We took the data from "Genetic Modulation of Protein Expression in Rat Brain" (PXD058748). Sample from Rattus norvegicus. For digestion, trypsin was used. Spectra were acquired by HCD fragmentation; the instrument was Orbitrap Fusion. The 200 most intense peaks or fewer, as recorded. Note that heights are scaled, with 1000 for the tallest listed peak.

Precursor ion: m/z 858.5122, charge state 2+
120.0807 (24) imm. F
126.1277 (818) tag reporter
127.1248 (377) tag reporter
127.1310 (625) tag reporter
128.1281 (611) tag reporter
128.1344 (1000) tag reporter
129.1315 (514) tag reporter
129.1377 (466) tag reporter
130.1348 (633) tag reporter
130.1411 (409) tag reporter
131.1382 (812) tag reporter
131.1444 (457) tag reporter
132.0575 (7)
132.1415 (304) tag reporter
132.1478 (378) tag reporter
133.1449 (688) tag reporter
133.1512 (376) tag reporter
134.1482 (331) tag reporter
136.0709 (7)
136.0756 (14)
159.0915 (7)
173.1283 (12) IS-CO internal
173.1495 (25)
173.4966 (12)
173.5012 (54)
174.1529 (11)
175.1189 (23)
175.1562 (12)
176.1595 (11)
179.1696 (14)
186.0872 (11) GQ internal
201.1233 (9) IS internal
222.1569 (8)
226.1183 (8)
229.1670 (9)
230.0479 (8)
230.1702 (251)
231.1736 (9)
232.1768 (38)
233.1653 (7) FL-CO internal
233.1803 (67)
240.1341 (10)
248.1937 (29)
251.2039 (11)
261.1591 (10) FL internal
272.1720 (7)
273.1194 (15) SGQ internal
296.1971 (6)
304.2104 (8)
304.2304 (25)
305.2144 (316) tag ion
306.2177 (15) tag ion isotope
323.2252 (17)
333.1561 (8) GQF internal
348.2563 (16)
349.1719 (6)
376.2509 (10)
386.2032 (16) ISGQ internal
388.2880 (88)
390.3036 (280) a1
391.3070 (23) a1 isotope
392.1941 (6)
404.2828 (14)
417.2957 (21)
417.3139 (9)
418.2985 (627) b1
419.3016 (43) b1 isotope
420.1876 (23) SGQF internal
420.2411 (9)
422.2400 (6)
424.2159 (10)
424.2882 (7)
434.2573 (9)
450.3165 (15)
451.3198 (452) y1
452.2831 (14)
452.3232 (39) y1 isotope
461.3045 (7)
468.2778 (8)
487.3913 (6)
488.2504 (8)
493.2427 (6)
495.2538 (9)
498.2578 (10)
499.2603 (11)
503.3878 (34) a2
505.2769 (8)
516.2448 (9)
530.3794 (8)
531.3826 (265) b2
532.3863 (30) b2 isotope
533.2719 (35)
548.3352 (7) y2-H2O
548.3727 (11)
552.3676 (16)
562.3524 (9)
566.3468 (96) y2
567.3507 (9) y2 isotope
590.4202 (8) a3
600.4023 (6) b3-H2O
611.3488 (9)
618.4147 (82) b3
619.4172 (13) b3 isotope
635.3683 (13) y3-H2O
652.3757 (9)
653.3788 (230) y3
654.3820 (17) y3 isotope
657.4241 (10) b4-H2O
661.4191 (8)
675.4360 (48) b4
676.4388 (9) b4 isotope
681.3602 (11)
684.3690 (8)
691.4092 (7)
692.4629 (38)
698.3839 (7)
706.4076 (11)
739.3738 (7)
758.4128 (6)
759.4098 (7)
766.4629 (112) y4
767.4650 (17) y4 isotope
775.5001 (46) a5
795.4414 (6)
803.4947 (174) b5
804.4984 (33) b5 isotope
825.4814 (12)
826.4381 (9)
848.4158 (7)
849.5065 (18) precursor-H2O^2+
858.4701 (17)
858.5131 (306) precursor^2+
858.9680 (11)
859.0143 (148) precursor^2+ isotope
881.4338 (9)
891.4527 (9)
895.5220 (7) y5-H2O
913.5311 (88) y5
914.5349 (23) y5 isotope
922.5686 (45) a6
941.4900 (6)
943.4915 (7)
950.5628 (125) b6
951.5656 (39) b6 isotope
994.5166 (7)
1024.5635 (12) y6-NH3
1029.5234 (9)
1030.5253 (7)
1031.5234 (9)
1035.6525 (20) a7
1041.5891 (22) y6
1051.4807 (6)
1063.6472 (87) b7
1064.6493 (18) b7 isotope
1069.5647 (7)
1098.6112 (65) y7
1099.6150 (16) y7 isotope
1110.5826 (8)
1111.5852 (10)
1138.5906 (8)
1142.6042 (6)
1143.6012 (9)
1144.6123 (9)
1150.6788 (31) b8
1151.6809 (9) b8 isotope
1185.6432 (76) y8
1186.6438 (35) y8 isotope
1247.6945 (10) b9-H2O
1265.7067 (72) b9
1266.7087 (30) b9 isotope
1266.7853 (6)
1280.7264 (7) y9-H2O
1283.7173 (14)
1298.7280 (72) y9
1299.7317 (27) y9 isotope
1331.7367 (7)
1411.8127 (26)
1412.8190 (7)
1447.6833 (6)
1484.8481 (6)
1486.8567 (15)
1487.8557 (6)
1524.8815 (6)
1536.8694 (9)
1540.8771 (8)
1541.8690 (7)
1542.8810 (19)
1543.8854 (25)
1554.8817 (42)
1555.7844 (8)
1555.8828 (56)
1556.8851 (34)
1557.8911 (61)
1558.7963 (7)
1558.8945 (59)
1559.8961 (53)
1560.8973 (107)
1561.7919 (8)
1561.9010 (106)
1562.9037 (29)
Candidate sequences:
1. [+304.2071]-IISGQFLSDK[+304.2071]: very high
Theoretical neutral mass: 1715.0115 Da
Error: -0.9 ppm
Share of listed intensity explained: 86%
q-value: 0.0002
Organism: Rattus norvegicus
Measured neutral mass: 1715.010 Da